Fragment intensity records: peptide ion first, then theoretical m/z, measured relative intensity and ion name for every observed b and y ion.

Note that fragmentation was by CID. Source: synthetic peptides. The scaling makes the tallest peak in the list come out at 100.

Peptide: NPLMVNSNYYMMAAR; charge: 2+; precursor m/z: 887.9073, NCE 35
(317.193,7) (y3)
(325.187,18) (b3)
(448.234,7) (y4)
(453.204,3) (y7^2)
(456.228,16) (b4)
(510.225,6) (y8^2)
(555.296,23) (b5)
(579.274,10) (y5)
(660.297,5) (y11^2)
(669.339,9) (b6)
(725.817,5) (y12^2)
(742.337,18) (y6)
(756.371,8) (b7)
(782.359,14) (y13^2)
(830.886,42) (y14^2)
(870.414,100) (b8)
(905.401,11) (y7)
(1019.444,12) (y8)
(1033.477,9) (b9)
(1106.476,27) (y9)
(1196.541,4) (b10)
(1220.519,50) (y10)
(1319.587,44) (y11)
(1327.581,4) (b11)
(1450.628,22) (y12)
(1458.621,2) (b12)
(1529.659,2) (b13)
(1563.712,2) (y13)

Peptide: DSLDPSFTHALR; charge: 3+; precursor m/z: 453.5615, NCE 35
(144.605,1) (y2^2)
(175.119,5) (y1)
(180.124,1) (y3^2)
(203.066,9) (b2)
(248.653,1) (y4^2)
(288.203,1) (y2)
(299.177,3) (y5^2)
(316.150,3) (b3)
(359.240,1) (y3)
(372.711,1) (y6^2)
(416.227,2) (y7^2)
(431.177,10) (b4)
(464.754,89) (y8^2)
(496.299,1) (y4)
(500.722,1) (b9^2)
(522.267,100) (y9^2)
(528.230,1) (b5)
(536.241,1) (b10^2)
(578.809,47) (y10^2)
(592.783,1) (b11^2)
(597.347,1) (y5)
(615.262,1) (b6)
(622.325,1) (y11^2)
(744.415,1) (y6)
(762.330,1) (b7)
(831.447,1) (y7)
(863.378,1) (b8)
(928.500,1) (y8)

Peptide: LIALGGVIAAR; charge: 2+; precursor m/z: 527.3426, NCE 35
(175.119,3) (y1)
(227.175,29) (b2)
(246.156,11) (y2)
(298.213,29) (b3)
(317.193,17) (y3)
(322.198,1) (y7^2)
(378.740,1) (y8^2)
(411.297,31) (b4)
(414.259,10) (y9^2)
(430.277,26) (y4)
(468.318,17) (b5)
(470.801,2) (y10^2)
(586.367,29) (y6)
(624.408,19) (b7)
(643.389,88) (y7)
(737.492,14) (b8)
(756.473,28) (y8)
(808.529,11) (b9)
(827.510,100) (y9)
(879.566,3) (b10)
(940.594,1) (y10)

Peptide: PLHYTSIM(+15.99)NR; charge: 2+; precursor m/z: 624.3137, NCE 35
(211.144,1) (b2)
(289.162,1) (y2)
(348.203,13) (b3)
(369.184,1) (y6^2)
(406.719,1) (b7^2)
(436.197,4) (y3)
(480.236,1) (b8^2)
(511.266,12) (b4)
(519.245,100) (y8^2)
(549.281,11) (y4)
(575.787,10) (y9^2)
(612.314,8) (b5)
(636.313,10) (y5)
(699.346,5) (b6)
(737.361,35) (y6)
(812.430,4) (b7)
(900.424,38) (y7)
(959.466,1) (b8)
(1037.483,8) (y8)
(1073.508,1) (b9)
(1150.567,1) (y9)

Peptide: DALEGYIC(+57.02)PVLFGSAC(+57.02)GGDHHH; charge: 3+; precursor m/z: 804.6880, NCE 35
(273.114,1) (y4^2)
(293.136,1) (y2)
(300.155,5) (b3)
(330.136,1) (y6^2)
(410.151,1) (y7^2)
(429.198,6) (b4)
(430.195,2) (y3)
(486.219,2) (b5)
(489.186,1) (y9^2)
(517.696,1) (y10^2)
(545.221,1) (y4)
(591.231,1) (y11^2)
(602.243,1) (y5)
(647.773,1) (y12^2)
(649.283,12) (b6)
(659.264,1) (y6)
(697.307,1) (y13^2)
(745.833,8) (y14^2)
(762.367,9) (b7)
(819.295,1) (y7)
(825.849,46) (y15^2)
(882.391,65) (y16^2)
(890.332,1) (y8)
(922.398,3) (b8)
(963.922,27) (y17^2)
(992.433,100) (y18^2)
(1034.386,3) (y10)
(1056.954,46) (y19^2)
(1060.464,1) (b20^2)
(1113.496,3) (y20^2)
(1118.519,1) (b10)
(1149.015,1) (y21^2)
(1181.454,1) (y11)
(1231.603,1) (b11)
(1294.538,1) (y12)
(1378.671,1) (b12)
(1393.607,1) (y13)
(1435.693,1) (b13)
(1490.659,1) (y14)
(1522.725,1) (b14)

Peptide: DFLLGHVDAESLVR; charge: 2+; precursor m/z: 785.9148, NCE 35
(263.103,13) (b2)
(274.187,1) (y2)
(376.187,18) (b3)
(387.271,2) (y3)
(395.209,1) (y7^2)
(444.743,1) (y8^2)
(449.227,1) (b8^2)
(474.303,18) (y4)
(489.271,4) (b4)
(513.272,20) (y9^2)
(541.783,18) (y10^2)
(546.292,4) (b5)
(549.267,1) (b10^2)
(592.783,1) (b11^2)
(598.325,33) (y11^2)
(603.346,7) (y5)
(649.325,1) (b12^2)
(654.867,41) (y12^2)
(674.383,37) (y6)
(683.351,26) (b6)
(698.859,1) (b13^2)
(728.401,43) (y13^2)
(789.410,14) (y7)
(888.479,54) (y8)
(897.446,16) (b8)
(968.484,4) (b9)
(1025.537,40) (y9)
(1082.559,100) (y10)
(1097.526,14) (b10)
(1184.558,2) (b11)
(1195.643,23) (y11)
(1297.642,2) (b12)
(1308.727,2) (y12)
(1396.711,7) (b13)

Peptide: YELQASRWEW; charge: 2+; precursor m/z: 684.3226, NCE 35
(205.097,8) (y1)
(293.113,42) (b2)
(334.140,4) (y2)
(382.180,1) (y5^2)
(406.197,14) (b3)
(424.717,4) (b7^2)
(517.756,7) (b8^2)
(520.219,17) (y3)
(534.256,12) (b4)
(538.270,29) (y8^2)
(582.278,67) (b9^2)
(605.293,14) (b5)
(676.320,7) (y4)
(692.325,4) (b6)
(763.352,53) (y5)
(834.389,62) (y6)
(848.426,48) (b7)
(962.448,34) (y7)
(1034.505,37) (b8)
(1075.532,38) (y8)
(1163.548,100) (b9)
(1204.575,1) (y9)

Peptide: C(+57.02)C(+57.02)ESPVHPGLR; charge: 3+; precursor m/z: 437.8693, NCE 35
(173.116,1) (y3^2)
(175.119,3) (y1)
(221.642,4) (y4^2)
(288.203,1) (y2)
(290.172,12) (y5^2)
(321.069,7) (b2)
(339.706,4) (y6^2)
(345.224,3) (y3)
(388.232,22) (y7^2)
(431.748,100) (y8^2)
(442.277,25) (y4)
(450.111,3) (b3)
(484.192,1) (b8^2)
(496.270,19) (y9^2)
(512.702,2) (b9^2)
(537.143,7) (b4)
(569.244,5) (b10^2)
(576.285,7) (y10^2)
(579.336,7) (y5)
(634.196,3) (b5)
(678.405,1) (y6)
(733.264,12) (b6)
(775.457,1) (y7)
(862.489,1) (y8)
(870.323,1) (b7)
(967.376,1) (b8)

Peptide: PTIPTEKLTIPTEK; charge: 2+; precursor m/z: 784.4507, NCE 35
(276.155,3) (y2)
(312.192,4) (b3)
(377.203,3) (y3)
(384.219,1) (b7^2)
(401.239,1) (y7^2)
(409.245,1) (b4)
(440.761,1) (b8^2)
(474.256,60) (y4)
(491.284,1) (b9^2)
(510.292,1) (b5)
(529.808,1) (y9^2)
(547.826,1) (b10^2)
(580.332,2) (y10^2)
(587.340,8) (y5)
(596.353,1) (b11^2)
(628.858,67) (y11^2)
(639.335,5) (b6)
(685.401,40) (y12^2)
(688.388,11) (y6)
(711.398,3) (b13^2)
(735.924,7) (y13^2)
(767.430,7) (b7)
(801.472,12) (y7)
(880.514,6) (b8)
(929.567,16) (y8)
(981.562,8) (b9)
(1058.609,5) (y9)
(1094.646,50) (b10)
(1159.657,5) (y10)
(1191.698,1) (b11)
(1256.710,100) (y11)
(1292.746,2) (b12)
(1369.794,3) (y12)
(1421.789,4) (b13)
(1470.841,1) (y13)

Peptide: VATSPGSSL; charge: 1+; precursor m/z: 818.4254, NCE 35
(272.160,1) (b3)
(306.166,1) (y3)
(359.193,1) (b4)
(363.187,1) (y4)
(456.245,1) (b5)
(460.240,100) (y5)
(513.267,2) (b6)
(547.272,28) (y6)
(600.299,8) (b7)
(648.320,10) (y7)
(687.331,13) (b8)
(719.357,1) (y8)

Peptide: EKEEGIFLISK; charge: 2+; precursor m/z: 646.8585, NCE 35
(234.145,27) (y2)
(258.145,6) (b2)
(287.129,1) (b5^2)
(304.194,1) (y5^2)
(347.229,19) (y3)
(360.736,1) (y6^2)
(387.187,14) (b3)
(389.247,1) (y7^2)
(460.313,26) (y4)
(516.230,12) (b4)
(518.290,1) (y9^2)
(530.290,1) (b9^2)
(573.251,4) (b5)
(582.337,40) (y10^2)
(607.381,64) (y5)
(686.336,6) (b6)
(720.465,10) (y6)
(777.487,70) (y7)
(833.404,4) (b7)
(906.529,50) (y8)
(946.488,6) (b8)
(1035.572,100) (y9)
(1059.572,21) (b9)
(1146.604,6) (b10)
(1163.667,1) (y10)